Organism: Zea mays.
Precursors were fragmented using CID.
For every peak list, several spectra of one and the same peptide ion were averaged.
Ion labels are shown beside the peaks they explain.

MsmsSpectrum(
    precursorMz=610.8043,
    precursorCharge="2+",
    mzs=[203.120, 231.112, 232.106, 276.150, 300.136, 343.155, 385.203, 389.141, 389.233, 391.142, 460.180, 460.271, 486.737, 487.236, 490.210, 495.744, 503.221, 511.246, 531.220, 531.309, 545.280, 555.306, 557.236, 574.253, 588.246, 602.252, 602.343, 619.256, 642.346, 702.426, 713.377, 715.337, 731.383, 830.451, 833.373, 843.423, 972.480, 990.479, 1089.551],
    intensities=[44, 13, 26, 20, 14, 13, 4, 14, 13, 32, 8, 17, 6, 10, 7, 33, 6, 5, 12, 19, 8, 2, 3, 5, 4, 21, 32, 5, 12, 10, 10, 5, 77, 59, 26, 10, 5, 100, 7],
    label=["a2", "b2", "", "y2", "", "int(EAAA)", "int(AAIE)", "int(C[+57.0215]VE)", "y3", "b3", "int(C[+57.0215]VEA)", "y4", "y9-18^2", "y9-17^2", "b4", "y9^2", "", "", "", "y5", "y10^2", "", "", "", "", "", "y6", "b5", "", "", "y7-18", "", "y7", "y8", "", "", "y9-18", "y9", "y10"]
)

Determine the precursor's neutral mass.
It comes to 1219.594 Da, via (m/z − 1.00728) × 2.

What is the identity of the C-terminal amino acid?
Lysine, written K.

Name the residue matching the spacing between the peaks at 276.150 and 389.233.
Taking the difference yields 113.083, in agreement with leucine or isoleucine (L/I), residue mass 113.084.

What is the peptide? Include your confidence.
MVC[+57.0215]VEAAAIEK
P(correct): 0.99

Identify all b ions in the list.
b2, b3, b4 and b5.

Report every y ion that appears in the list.
y2, y3, y4, y5, y6, y7, y8, y9 and y10.

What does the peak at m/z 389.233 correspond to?
m/z 389.233 is identified as y3, representing the last 3 residues (IEK), charge 1+.

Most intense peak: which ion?
At m/z 990.479 the ion is y9, which denotes the last 9 residues (CVEAAAIEK), charge 1+.